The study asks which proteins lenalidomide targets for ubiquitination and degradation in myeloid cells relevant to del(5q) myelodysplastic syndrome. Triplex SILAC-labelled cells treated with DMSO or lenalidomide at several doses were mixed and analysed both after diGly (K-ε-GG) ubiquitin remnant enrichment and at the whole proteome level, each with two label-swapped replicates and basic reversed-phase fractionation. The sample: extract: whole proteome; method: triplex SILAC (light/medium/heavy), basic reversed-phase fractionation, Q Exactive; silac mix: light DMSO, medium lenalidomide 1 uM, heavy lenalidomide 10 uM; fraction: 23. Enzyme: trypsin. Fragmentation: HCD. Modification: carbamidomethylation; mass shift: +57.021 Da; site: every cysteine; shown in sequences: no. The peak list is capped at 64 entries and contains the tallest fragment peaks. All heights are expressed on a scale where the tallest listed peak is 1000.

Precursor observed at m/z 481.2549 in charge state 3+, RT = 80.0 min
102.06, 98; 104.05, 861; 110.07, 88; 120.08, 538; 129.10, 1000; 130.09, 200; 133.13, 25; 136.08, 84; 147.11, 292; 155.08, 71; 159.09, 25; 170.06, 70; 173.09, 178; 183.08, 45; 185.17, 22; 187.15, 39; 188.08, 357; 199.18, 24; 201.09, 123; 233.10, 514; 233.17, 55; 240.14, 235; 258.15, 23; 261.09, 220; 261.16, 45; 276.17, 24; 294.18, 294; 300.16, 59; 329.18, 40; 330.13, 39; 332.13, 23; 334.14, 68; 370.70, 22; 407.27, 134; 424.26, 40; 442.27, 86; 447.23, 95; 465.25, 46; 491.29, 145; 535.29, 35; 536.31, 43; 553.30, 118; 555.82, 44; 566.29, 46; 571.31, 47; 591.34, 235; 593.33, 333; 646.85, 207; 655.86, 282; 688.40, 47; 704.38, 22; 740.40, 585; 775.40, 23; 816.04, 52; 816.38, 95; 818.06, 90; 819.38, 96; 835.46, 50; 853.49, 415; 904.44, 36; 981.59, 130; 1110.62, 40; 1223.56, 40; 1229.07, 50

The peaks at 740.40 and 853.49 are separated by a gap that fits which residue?
Gap 113.09: leucine or isoleucine (L/I), residue mass 113.08.

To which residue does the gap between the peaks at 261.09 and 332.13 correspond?
Spacing 71.04 -> alanine (A), residue mass 71.04.

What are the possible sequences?
MEAEKLFGELFK (very strong)

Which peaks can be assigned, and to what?
y1 at 147.11 | y2 at 294.18 | y3 at 407.27 | y4 at 536.31 | y5 at 593.33 | y6 at 740.40 | y6^2+ at 370.70 | y7 at 853.49 | y8 at 981.59 | y8^2+ at 491.29 | y9 at 1110.62 | y9^2+ at 555.82 | y10^2+ at 591.34 | y11^2+ at 655.86 | b2 at 261.09 | b3 at 332.13 | y1-H2O at 129.10 | y1-NH3 at 130.09 | y2-H2O at 276.17 | y11-H2O^2+ at 646.85 | a2 at 233.10 | internal-EA-CO at 173.09 | internal-EA-H2O at 183.08 | internal-EA at 201.09 | internal-LF-CO at 233.17 | internal-EK-H2O at 240.14 | internal-EK at 258.15 | internal-LF at 261.16 | internal-GEL at 300.16 | internal-AEK at 329.18 | internal-EAE at 330.13 | internal-FGE at 334.14 | internal-AEKL at 442.27 | internal-LFGE at 447.23 | imm E at 102.06 | imm M at 104.05 | imm F at 120.08

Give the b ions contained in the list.
b2 and b3.

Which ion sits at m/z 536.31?
The ion y4 gives the peak at m/z 536.31; it corresponds to the last 4 residues (ELFK), charge 1+.

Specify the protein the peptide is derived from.
R3H domain-containing protein 1 (R3HDM1, Q15032), residues 999 to 1010.